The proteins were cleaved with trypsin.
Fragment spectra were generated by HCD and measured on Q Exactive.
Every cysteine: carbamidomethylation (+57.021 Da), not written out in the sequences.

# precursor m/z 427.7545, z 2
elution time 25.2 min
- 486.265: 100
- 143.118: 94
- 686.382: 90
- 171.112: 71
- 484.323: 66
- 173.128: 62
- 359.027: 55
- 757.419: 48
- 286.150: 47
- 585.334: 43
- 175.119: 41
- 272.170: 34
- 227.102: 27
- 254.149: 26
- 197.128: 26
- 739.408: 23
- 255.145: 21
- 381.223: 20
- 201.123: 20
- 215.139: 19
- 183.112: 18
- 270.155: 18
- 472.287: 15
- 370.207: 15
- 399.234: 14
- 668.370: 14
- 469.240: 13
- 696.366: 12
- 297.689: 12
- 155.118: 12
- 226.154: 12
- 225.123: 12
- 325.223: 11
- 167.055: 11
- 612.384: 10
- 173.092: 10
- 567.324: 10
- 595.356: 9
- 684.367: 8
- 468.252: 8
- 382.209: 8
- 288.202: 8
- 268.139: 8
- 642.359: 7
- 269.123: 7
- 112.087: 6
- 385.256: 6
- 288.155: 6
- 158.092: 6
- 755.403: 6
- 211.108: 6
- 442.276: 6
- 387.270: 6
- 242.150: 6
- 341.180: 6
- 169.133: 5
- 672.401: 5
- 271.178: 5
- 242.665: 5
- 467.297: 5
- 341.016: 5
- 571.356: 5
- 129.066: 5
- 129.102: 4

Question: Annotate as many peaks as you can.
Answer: 112.087 imm(R-17); 158.092 y1-17; 175.119 y1; 215.139 a2; 225.123 b2-18; 242.665 y4^2+; 271.178 y2-17; 288.202 y2; 387.270 y3; 467.297 y4-17; 484.323 y4; 595.356 y5-17; 612.384 y5

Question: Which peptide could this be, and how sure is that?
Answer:
1) ELQPVLR (prob. 90%)

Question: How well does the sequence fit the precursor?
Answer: Calculated m/z: 427.7584; error: -9.0 ppm.

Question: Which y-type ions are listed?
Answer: y1, y2, y3, y4 and y5.

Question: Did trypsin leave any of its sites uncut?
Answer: There are none.